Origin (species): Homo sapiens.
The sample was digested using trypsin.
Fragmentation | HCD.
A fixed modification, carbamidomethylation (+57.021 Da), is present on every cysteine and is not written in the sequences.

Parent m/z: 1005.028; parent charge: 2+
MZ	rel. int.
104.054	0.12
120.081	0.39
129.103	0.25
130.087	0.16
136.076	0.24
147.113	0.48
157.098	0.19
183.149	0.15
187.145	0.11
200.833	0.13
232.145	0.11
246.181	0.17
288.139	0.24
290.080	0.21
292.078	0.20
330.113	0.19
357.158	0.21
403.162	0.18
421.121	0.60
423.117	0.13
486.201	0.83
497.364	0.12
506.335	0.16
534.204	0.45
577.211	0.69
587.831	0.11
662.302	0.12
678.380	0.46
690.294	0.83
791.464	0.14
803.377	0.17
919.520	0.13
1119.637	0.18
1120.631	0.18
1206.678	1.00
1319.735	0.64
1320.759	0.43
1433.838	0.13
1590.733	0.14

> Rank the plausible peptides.
[Carbamyl]-IMCEILSSLQIGDFLVK
Chance of being right: 99%

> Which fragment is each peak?
104.05 imm M | 120.08 imm F | 129.10 a1 | 130.09 y1-NH3 | 147.11 y1 | 157.10 b1 | 246.18 y2 | 288.14 b2 | 290.08 internal CE | 292.08 internal MC | 403.16 internal CEI | 421.12 internal MCE | 506.34 y4 | 534.20 internal MCEI | 577.21 b4 | 662.30 a5 | 678.38 y6 | 690.29 b5 | 791.46 y7 | 803.38 b6 | 919.52 y8 | 1119.64 y10 | 1120.63 y10+i | 1206.68 y11 | 1319.74 y12

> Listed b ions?
b1, b2, b4, b5 and b6.

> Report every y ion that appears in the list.
y1, y2, y4, y6, y7, y8, y10, y11 and y12.

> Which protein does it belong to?
Histidine--tRNA ligase, cytoplasmic (HARS1, P12081), residues 194 to 210.

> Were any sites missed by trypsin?
None were missed.